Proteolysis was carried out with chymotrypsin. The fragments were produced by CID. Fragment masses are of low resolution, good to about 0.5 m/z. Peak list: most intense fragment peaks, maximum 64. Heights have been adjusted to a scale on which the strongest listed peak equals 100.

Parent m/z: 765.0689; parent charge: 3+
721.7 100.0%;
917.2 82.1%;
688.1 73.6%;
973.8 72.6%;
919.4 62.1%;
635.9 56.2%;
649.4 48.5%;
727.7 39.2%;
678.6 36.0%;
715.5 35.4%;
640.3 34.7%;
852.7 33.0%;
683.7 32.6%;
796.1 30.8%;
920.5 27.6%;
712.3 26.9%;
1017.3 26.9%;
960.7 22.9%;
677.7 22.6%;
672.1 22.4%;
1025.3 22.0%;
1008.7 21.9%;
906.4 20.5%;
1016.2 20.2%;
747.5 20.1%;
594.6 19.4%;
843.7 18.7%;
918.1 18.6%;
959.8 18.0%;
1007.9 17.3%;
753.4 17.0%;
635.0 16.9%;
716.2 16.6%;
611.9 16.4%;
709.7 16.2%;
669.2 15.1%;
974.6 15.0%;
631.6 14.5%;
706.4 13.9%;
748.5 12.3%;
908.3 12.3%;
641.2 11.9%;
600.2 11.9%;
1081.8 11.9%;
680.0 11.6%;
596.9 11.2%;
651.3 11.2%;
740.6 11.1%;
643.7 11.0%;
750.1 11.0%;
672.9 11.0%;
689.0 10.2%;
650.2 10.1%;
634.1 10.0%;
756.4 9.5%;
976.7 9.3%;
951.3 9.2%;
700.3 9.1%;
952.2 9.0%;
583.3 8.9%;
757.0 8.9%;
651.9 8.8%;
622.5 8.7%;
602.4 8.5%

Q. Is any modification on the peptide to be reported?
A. Yes (cyclisation to pyroglutamate on the N-terminus).

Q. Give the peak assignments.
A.
688.1,y12 2+
747.5,b7
919.4,b9 +GD
631.6,b12 2+ +SVR
796.1,b15 2+ +NSK
852.7,b16 2+ +I
917.2,b17 2+ +E
973.8,b18 2+ +I
649.4,b18 3+
1017.3,b19 2+ +S
678.6,b19 3+
1081.8,b20 2+ +E
721.7,b20 3+
748.5,b7 iso1

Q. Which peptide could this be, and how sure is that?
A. [Gln->pyro-Glu]-QITAGRHGDSVRNSKIEISEL (prob. 99%)